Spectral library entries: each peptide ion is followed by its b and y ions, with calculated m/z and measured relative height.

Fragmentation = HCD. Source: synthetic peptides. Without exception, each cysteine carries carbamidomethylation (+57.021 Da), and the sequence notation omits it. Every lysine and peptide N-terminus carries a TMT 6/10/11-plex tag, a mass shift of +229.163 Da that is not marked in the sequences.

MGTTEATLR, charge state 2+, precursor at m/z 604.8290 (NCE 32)
peak(175.119, 100) y1
peak(288.203, 10) y2
peak(361.211, 35) b1
peak(389.251, 3) y3
peak(418.232, 10) b2
peak(460.288, 66) y4
peak(519.280, 15) b3
peak(589.330, 6) y5
peak(620.328, 19) b4
peak(690.378, 11) y6
peak(749.370, 71) b5
peak(791.426, 8) y7
peak(820.407, 47) b6
peak(848.447, 56) y8
peak(921.455, 63) b7
peak(1034.539, 27) b8

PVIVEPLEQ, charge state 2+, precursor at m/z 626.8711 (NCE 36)
peak(147.076, 56) y1
peak(276.119, 6) y2
peak(327.223, 2) b1
peak(389.203, 2) y3
peak(426.291, 26) b2
peak(486.256, 11) y4
peak(539.375, 54) b3
peak(638.444, 46) b4
peak(767.486, 100) b5
peak(864.539, 12) b6
peak(977.623, 14) b7
peak(1106.666, 8) b8

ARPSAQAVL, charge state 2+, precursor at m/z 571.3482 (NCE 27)
peak(132.102, 2) y1
peak(231.170, 5) y2
peak(356.719, 1) b5++
peak(420.748, 5) b6++
peak(421.248, 1) y8++
peak(456.267, 21) b7++
peak(457.308, 2) b2
peak(505.801, 100) b8++
peak(685.388, 2) y7
peak(840.489, 2) b6
peak(911.526, 5) b7
peak(1010.594, 1) b8

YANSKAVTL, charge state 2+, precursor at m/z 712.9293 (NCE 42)
peak(132.102, 3) y1
peak(233.150, 9) y2
peak(393.234, 88) b1
peak(464.271, 48) b2
peak(481.298, 6) y7++
peak(511.805, 80) b5++
peak(547.324, 100) b6++
peak(578.314, 40) b3
peak(596.858, 43) b7++
peak(647.382, 10) b8++
peak(665.346, 28) b4
peak(760.513, 9) y5
peak(847.545, 8) y6
peak(961.588, 9) y7
peak(1022.604, 2) b5
peak(1032.625, 15) y8
peak(1093.641, 4) b6

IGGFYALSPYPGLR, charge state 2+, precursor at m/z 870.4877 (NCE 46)
peak(175.119, 100) y1
peak(288.203, 7) y2
peak(343.254, 62) b1
peak(345.224, 3) y3
peak(400.276, 36) b2
peak(442.277, 54) y4
peak(457.297, 57) b3
peak(604.366, 99) b4
peak(702.393, 25) y6
peak(767.429, 99) b5
peak(789.425, 13) y7
peak(838.466, 80) b6
peak(902.509, 6) y8
peak(951.550, 19) b7
peak(973.547, 7) y9
peak(1038.582, 10) b8
peak(1136.610, 4) y10
peak(1340.700, 1) y12
peak(1397.721, 7) y13